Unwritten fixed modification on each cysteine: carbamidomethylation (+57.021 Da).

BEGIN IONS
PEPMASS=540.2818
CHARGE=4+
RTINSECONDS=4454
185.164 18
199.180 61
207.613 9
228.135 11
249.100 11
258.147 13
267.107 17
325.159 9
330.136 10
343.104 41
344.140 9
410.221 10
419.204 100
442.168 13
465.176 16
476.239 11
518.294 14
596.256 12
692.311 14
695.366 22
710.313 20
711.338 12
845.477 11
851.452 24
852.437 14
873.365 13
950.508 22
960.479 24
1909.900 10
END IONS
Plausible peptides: {"EHTDLNYVLIDDVIKDQK": "90%"}
Precursor mass error: +1.3 ppm | Explained intensity: 25% | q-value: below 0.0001 | Protein: Lipoprotein (SP_0845, A0A0H2UPF3) | Location: 119-136 | Taxon: Streptococcus pneumoniae | Neutral mass: 2157.098 Da | Residues whose order the peaks leave open: E1-H2, T3-L5, V8-D11, D12-I14, K15-K18
Peaks accounted for:
249.100 → b2-H2O
258.147 → y2-NH3
267.107 → b2
465.176 → b4-H2O
518.294 → y4
596.256 → b5
692.311 → b6-H2O
710.313 → b6
845.477 → y7
873.365 → b7

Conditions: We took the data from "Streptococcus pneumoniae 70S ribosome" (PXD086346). The sample was taken from Streptococcus pneumoniae TIGR4. Recorded for this sample: strain: TIGR4; material: purified 70S ribosome; genotype: wild type; extract: in-gel trypsin digest, three gel slices. Cleavage enzyme: trypsin. Instrument = Q Exactive HF.